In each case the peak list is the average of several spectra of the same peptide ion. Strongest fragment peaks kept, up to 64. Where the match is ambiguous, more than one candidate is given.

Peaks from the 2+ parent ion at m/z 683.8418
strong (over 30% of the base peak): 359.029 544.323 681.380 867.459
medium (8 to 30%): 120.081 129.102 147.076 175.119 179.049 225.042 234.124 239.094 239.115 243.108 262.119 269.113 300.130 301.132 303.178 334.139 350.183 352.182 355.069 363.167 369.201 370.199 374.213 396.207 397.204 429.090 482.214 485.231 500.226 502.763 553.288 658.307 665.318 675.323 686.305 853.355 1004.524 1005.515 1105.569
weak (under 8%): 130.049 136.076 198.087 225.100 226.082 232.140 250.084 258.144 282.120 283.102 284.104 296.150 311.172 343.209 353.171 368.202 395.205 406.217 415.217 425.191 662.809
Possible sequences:
1) NFTHWHGIAAGR (prob. 99%)
Modified residues: none
Theoretical neutral mass: 1365.6691 Da
Explained intensity: 52%
Fragment ions: 681.380: y7+, 867.459: y8+, 544.323: y6+, 175.119: y1+, 1004.524: y9+, 502.763: y9++, 234.124: a2+, 500.226: b4+, 120.081: immonium F, 262.119: b2+, 675.323: prec-NH3++, 374.213: y4+, 1105.569: y10+, 658.307: a5+, 482.214: b4-H2O+, 553.288: y10++, 239.115: internal TH, 686.305: b5+, 303.178: y3+, 1005.515: y9+ M+1, 363.167: b3+, 425.191: internal THW, 232.140: y2+

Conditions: Sample species: Escherichia coli. Fragmentation = HCD.